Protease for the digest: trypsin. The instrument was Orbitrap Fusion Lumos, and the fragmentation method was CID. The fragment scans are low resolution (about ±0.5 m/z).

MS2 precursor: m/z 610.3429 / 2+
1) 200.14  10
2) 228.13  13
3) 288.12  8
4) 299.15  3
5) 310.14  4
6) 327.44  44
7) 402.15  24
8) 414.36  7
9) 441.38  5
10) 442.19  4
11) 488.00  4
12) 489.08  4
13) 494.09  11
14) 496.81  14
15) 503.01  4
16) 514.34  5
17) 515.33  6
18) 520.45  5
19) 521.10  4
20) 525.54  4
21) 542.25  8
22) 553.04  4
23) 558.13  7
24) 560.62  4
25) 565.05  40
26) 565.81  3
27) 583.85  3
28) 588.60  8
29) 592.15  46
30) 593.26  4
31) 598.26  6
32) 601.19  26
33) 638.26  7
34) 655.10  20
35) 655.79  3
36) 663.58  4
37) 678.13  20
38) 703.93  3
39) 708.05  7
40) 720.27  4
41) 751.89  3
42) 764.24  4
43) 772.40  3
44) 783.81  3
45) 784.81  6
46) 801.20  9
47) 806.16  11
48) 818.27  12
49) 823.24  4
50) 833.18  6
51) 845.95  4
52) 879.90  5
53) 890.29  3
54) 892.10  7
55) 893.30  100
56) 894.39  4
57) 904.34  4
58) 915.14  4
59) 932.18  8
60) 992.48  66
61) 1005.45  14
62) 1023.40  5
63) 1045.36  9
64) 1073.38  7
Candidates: {"NLVSQLYNIR": "almost certain"}
Modified residues: none
Elemental formula: C54H90N16O16
Calculated monoisotopic mass: 1218.6721 Da
Precursor mass error: -0.7 ppm
Intensity explained: 59%
Bond coverage: 8 of 9
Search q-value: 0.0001
Peak labels:
1) 200.14  10 = a(2)
2) 228.13  13 = b(2)
3) 288.12  8 = y(2)
4) 299.15  3 = a(3)
5) 310.14  4 = b(3)-NH3
6) 327.44  44 = none
7) 402.15  24 = y(3)
8) 414.36  7 = none
9) 441.38  5 = none
10) 442.19  4 = none
11) 488.00  4 = none
12) 489.08  4 = none
13) 494.09  11 = none
14) 496.81  14 = y(8)++
15) 503.01  4 = none
16) 514.34  5 = none
17) 515.33  6 = none
18) 520.45  5 = none
19) 521.10  4 = none
20) 525.54  4 = none
21) 542.25  8 = b(5)
22) 553.04  4 = none
23) 558.13  7 = none
24) 560.62  4 = none
25) 565.05  40 = y(4)
26) 565.81  3 = none
27) 583.85  3 = none
28) 588.60  8 = none
29) 592.15  46 = none
30) 593.26  4 = none
31) 598.26  6 = none
32) 601.19  26 = p-H2O++
33) 638.26  7 = b(6)-NH3
34) 655.10  20 = b(6)
35) 655.79  3 = none
36) 663.58  4 = none
37) 678.13  20 = y(5)
38) 703.93  3 = none
39) 708.05  7 = none
40) 720.27  4 = none
41) 751.89  3 = none
42) 764.24  4 = none
43) 772.40  3 = none
44) 783.81  3 = none
45) 784.81  6 = none
46) 801.20  9 = b(7)-NH3
47) 806.16  11 = y(6)
48) 818.27  12 = b(7)
49) 823.24  4 = none
50) 833.18  6 = none
51) 845.95  4 = none
52) 879.90  5 = none
53) 890.29  3 = none
54) 892.10  7 = none
55) 893.30  100 = y(7)
56) 894.39  4 = y(7) M+1
57) 904.34  4 = a(8)
58) 915.14  4 = none
59) 932.18  8 = b(8)
60) 992.48  66 = y(8)
61) 1005.45  14 = none
62) 1023.40  5 = none
63) 1045.36  9 = b(9)
64) 1073.38  7 = none